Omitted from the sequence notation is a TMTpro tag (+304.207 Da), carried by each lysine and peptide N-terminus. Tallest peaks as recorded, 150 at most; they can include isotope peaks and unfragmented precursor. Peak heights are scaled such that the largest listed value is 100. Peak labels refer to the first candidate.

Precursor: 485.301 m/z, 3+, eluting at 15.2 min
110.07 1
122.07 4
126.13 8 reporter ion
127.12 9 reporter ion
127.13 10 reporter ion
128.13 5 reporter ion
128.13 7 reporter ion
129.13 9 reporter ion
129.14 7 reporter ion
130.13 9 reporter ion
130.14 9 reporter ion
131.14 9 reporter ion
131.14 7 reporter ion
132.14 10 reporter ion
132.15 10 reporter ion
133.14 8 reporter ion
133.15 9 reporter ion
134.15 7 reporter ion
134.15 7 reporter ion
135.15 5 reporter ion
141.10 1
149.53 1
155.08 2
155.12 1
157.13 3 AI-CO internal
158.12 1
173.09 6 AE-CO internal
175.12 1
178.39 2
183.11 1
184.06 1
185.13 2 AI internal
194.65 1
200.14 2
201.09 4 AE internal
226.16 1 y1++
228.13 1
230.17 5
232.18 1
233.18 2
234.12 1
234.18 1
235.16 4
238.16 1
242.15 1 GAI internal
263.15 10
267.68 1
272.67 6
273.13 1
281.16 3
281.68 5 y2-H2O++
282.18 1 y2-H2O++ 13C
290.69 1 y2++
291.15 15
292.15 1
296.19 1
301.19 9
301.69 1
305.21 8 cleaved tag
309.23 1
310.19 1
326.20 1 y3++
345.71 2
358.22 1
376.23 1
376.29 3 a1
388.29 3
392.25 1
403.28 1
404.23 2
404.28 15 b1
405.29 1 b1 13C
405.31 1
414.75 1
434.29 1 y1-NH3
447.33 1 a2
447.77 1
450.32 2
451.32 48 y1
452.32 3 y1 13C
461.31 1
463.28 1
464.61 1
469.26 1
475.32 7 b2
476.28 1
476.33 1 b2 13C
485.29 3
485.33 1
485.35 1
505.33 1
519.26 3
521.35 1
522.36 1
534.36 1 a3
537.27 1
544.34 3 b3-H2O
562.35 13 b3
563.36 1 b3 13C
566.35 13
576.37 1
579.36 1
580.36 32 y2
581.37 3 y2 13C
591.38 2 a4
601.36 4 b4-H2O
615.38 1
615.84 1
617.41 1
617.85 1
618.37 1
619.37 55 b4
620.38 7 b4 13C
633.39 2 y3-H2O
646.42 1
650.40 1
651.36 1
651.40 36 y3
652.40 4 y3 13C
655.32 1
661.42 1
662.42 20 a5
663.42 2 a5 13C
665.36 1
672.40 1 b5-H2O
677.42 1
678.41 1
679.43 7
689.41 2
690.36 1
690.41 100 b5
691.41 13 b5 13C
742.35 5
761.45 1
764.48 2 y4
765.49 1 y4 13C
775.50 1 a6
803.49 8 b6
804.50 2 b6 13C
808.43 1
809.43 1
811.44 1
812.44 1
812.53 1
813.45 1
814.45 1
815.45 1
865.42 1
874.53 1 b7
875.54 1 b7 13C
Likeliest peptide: VASGAIAEK
Chance of being right: 0.99
Molecular formula: C52[13C]14H114N12[15N]4O19
Calculated mass: 1452.8797 Da
Matched intensity: 80%
Protein's organism: Saccharomyces cerevisiae
Residues whose order the peaks leave open: none

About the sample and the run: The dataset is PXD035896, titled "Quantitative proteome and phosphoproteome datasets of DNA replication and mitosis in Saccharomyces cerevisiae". Species of origin: Saccharomyces cerevisiae. Sample conditions: strain: W303; material: cells; genotype: wild type; medium: YEPD (yeast extract, peptone, glucose); method: TMT isobaric labelling. Cleaved with trypsin. Fragmentation | HCD.